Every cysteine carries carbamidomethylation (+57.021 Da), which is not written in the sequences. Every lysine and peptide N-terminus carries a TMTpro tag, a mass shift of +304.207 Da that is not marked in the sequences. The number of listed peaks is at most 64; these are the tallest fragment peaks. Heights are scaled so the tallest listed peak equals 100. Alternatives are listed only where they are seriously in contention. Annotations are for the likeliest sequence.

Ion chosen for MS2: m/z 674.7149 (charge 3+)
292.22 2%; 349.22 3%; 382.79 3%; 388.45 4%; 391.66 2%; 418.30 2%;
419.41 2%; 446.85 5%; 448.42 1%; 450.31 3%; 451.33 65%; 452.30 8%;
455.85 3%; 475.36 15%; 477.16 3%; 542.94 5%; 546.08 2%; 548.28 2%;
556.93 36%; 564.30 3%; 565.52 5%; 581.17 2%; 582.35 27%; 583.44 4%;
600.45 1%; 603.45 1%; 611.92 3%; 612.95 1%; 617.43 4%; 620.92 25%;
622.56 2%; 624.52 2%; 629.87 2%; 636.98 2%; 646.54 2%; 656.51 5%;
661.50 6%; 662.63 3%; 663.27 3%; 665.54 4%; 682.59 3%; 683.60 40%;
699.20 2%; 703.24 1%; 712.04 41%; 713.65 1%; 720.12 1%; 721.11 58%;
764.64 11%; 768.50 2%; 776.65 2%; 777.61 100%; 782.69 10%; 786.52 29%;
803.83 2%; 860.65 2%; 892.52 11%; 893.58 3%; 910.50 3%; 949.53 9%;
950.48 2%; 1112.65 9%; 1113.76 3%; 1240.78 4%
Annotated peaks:
  418.30 b1
  451.33 y1
  452.30 y1 M+1
  455.85 y5(2+)
  475.36 b6(2+)
  556.93 b7(2+)
  564.30 y2-H2O
  582.35 y2
  583.44 y2 M+1
  611.92 b8-H2O(2+)
  617.43 b3
  620.92 b8(2+) or y8-H2O(2+)
  661.50 b9-H2O(2+)
  683.60 y3
  712.04 b10-H2O(2+)
  721.11 b10(2+)
  764.64 b4
  777.61 b11-H2O(2+)
  782.69 y4
  786.52 b11(2+)
  892.52 b5
  910.50 y5
  949.53 b6
  950.48 b6 M+1
  1112.65 b7
  1113.76 b7 M+1
  1240.78 b8
Putative peptide: LQAFQGYQVTMK (confidence 99%)
Modified residues: only the fixed ones | Molecular formula: C80[13C]14H150N18[15N]4O24S | Calculated monoisotopic mass: 2021.1265 Da | Error: -1.8 ppm | Measured neutral mass: 2021.123 Da

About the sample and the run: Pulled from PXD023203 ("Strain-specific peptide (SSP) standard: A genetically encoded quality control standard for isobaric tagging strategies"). Origin (species): Mus musculus. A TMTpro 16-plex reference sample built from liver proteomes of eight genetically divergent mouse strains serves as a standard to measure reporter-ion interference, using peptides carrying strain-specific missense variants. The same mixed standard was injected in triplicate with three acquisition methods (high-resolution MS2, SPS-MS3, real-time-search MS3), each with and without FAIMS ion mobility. Conditions of this sample: material: liver; mixed channels: liver from 8 mouse strains (129S1/SvImJ, A/J, C57BL/6J, CAST/EiJ, NOD/ShiLtJ, NZO/HlLtJ, PWK/PhJ, WSB/EiJ). Protease: trypsin. Tandem mass spectra were obtained on Orbitrap Eclipse by means of CID fragmentation. Fragments were measured at unit resolution, so match them within 0.5 m/z.